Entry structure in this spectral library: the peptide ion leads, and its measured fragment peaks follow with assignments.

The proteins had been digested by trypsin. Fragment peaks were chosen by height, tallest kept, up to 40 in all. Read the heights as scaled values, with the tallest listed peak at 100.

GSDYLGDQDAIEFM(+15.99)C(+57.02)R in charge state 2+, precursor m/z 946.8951
[136.076, 34] immonium Y
[175.119, 8] y1
[214.668, 100]
[242.077, 26] b3-H2O
[249.159, 8] internal YL-CO
[251.103, 13]
[260.087, 27] b3
[277.154, 8] internal YL
[328.149, 7]
[335.149, 12] y2
[373.167, 7]
[395.155, 36] a4
[423.151, 9] b4
[466.192, 12]
[508.237, 10]
[629.250, 14] y4
[745.376, 8]
[758.297, 52] y5
[871.377, 28] y6
[942.414, 26] y7
[1057.437, 22] y8
[1185.502, 25] y9
[1300.520, 14] y10
[1357.548, 87] y11
[1470.643, 10] y12
[1471.632, 23]
Certainty: very strong

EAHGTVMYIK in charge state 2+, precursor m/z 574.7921
[104.053, 11] immonium M
[110.071, 92] immonium H
[129.102, 80] y1-H2O
[130.086, 65] y1-NH3
[136.075, 84] immonium Y
[147.113, 100] y1
[155.081, 11]
[173.092, 11] a2
[175.119, 30]
[210.025, 10]
[215.514, 60]
[240.133, 21]
[244.165, 46]
[260.196, 39] y2
[320.134, 21] b3-H2O
[338.145, 20] b3
[423.258, 18] y3
[474.752, 50] y8++
[478.203, 20] b5-H2O
[515.257, 23]
[526.243, 12]
[557.273, 10]
[559.260, 21]
[565.786, 29] prec-H2O++
[577.272, 38] b6-H2O
[595.280, 24] b6
[620.302, 10]
[631.303, 11]
[632.307, 20]
[647.300, 18]
[648.296, 24]
[689.306, 26]
[708.317, 33] b7-H2O
[726.323, 59] b7
[746.374, 10]
[811.436, 45] y7
[861.399, 17]
[871.375, 20] b8-H2O
[888.450, 10]
[889.383, 27] b8
Certainty: very strong

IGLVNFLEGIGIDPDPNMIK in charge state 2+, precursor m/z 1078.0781
[147.113, 6] y1
[171.113, 5] b2
[214.119, 5] internal VN
[262.119, 6] internal NF
[270.182, 3] internal GLV
[284.196, 22] b3
[343.142, 12] internal PNM
[355.270, 7] a4
[361.187, 6] internal VNF
[375.202, 7] internal NFL
[383.264, 6] b4
[384.224, 6] internal GLVN
[432.223, 3]
[452.286, 7]
[456.227, 7] internal PNMI
[480.281, 14] b5-NH3
[514.264, 5]
[528.282, 3]
[531.292, 5]
[545.308, 3]
[599.355, 9]
[602.332, 100] y5
[616.378, 5] a6
[627.351, 11] b6-NH3
[644.375, 8] b6
[668.310, 5] internal PDPNMI
[773.418, 5]
[814.411, 75] y7
[886.496, 3] b8
[929.439, 14] y8
[943.522, 7] b9
[1042.531, 5] y9
[1056.609, 3] b10
[1099.545, 41] y10
[1212.626, 6] y11
[1269.651, 21] y12
[1380.683, 6] y13-H2O
[1398.690, 13] y13
[1511.778, 10] y14
[1772.878, 5] y16
Certainty: very strong

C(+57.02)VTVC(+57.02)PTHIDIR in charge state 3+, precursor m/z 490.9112
[103.039, 24]
[110.072, 11] immonium H
[120.081, 10]
[129.102, 13]
[133.043, 41] a1
[133.086, 23]
[136.076, 11]
[141.102, 13]
[147.065, 7]
[147.113, 7]
[161.038, 7]
[173.128, 27] internal VT-CO
[175.119, 24] y1
[177.112, 9]
[187.090, 8]
[187.144, 46]
[201.123, 22] internal VT
[214.101, 7]
[215.085, 20]
[215.139, 11]
[215.492, 16]
[229.118, 9] internal ID
[232.111, 100] a2
[260.107, 11] b2
[288.203, 87] y2
[319.708, 9]
[327.190, 8] y5++
[361.153, 8] b3
[426.240, 11] y7++
[506.255, 15] y8++
[516.314, 8] y4
[564.275, 11] internal PTHID
[638.409, 7]
[653.371, 13] y5
[701.391, 10]
[724.307, 13]
[754.416, 8] y6
[765.387, 14]
[851.471, 52] y7
[1011.502, 17] y8
Certainty: very strong

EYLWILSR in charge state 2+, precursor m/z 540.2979
[102.055, 4] a1
[104.053, 4]
[110.071, 4]
[120.081, 29]
[129.102, 9]
[130.086, 5]
[132.080, 4]
[136.076, 27] immonium Y
[141.102, 6]
[147.113, 9]
[158.092, 4] y1-NH3
[159.091, 51] immonium W
[173.128, 14] internal LS-CO
[175.119, 17] y1
[187.086, 5]
[201.123, 7] internal LS
[202.085, 4]
[214.708, 13]
[245.124, 8] y2-NH3
[247.107, 20]
[262.151, 18] y2
[265.118, 67] a2
[272.175, 17] internal LW-CO
[275.102, 10] b2-H2O
[278.152, 4]
[293.113, 28] b2
[300.170, 19] internal LW
[329.188, 6] y5-NH3++
[358.208, 6] y3-NH3
[375.234, 52] y3
[388.186, 5] b3-H2O
[406.197, 4] b3
[413.253, 4] internal LWI
[488.318, 81] y4
[546.269, 3]
[574.264, 13] b4-H2O
[583.307, 4]
[657.372, 4] y5-NH3
[674.397, 100] y5
[787.480, 47] y6
Certainty: very strong